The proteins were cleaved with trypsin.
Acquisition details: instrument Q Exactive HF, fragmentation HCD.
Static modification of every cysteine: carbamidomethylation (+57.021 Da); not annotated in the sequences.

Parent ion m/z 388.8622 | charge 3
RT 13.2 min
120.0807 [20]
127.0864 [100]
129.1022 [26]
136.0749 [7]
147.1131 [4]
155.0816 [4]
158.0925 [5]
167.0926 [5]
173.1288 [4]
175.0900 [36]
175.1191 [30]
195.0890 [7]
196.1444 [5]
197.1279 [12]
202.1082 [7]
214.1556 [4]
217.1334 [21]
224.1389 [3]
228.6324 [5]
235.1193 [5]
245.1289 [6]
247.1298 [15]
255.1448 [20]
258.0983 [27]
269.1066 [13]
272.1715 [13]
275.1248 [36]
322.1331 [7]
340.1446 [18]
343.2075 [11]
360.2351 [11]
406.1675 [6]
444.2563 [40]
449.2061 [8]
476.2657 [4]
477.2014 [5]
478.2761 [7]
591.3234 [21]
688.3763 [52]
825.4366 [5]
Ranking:
* AMHHPFTAPR - very strong, 99%
Molecular formula: C52H77N17O12S
Calculated monoisotopic mass: 1163.5658 Da
Precursor mass error: -0.9 ppm
Backbone bonds with an ion: 7 of 9
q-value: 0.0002
Observed mass: 1163.565 Da
Order not shown by the fragments: A1-H3
Peak identities: 688.3763 y6; 444.2563 y4; 175.0900 a2; 275.1248 int. HH; 175.1191 y1; 217.1334 int. PF-CO; 591.3234 y5; 255.1448 y2-NH3; 120.0807 imm(F); 340.1446 b3; 247.1298 int. HH-CO; 272.1715 y2; 269.1066 int. MH; 343.2075 y3; 449.2061 a4; 322.1331 b3-H2O; 406.1675 int. MHH; 245.1289 int. PF; 477.2014 b4; 825.4366 y7; 158.0925 y1-NH3; 235.1193 int. HP